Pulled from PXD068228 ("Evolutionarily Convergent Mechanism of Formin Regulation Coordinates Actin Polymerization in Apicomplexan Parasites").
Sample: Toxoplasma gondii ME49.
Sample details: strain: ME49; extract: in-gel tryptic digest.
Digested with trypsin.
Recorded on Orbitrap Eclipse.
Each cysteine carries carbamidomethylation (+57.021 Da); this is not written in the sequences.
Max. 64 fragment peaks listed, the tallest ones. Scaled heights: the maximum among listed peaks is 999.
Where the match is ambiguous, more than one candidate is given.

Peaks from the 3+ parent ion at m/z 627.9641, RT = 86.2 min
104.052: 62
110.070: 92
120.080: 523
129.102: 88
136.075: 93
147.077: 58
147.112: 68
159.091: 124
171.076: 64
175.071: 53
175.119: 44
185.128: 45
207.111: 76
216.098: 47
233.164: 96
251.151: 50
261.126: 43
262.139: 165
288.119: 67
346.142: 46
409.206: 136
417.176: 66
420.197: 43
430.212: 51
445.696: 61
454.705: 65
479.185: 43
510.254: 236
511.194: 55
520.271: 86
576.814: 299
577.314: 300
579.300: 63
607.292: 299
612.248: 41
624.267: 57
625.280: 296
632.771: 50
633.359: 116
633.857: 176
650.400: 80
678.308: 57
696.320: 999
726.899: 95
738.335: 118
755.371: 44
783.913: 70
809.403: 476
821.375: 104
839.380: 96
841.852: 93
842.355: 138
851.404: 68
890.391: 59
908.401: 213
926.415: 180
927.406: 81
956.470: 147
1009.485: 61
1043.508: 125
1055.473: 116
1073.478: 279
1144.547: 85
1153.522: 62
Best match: KSM[Oxidation]MIMTSFIADTFDK [0.75]; KSMM[Oxidation]IMTSFIADTFDK [0.25]
Too few site-determining ions to place the modification firmly.
Neutral mass: 1880.870 Da
Fragment matches for the leading candidate:
y1	147.112
y2	262.139
y3	409.206
y4	510.254
y5	625.280
y6	696.320
y7	809.403
y8	956.470
y9	1043.508
y10	1144.547
b5	607.292
b6	738.335
b7	839.380
b7++	420.197
b8	926.415
b9	1073.478
y1-H2O	129.102
y6-H2O	678.308
b3-NH3	346.142
b4-CH4SO	430.212
b7-H2O	821.375
b8-H2O	908.401
b8-H2O++	454.705
b9-CH4SO	1009.485
b9-H2O	1055.473
a5	579.300
internal-IA	185.128
internal-ADT	288.119
immonium M	104.052
immonium F	120.080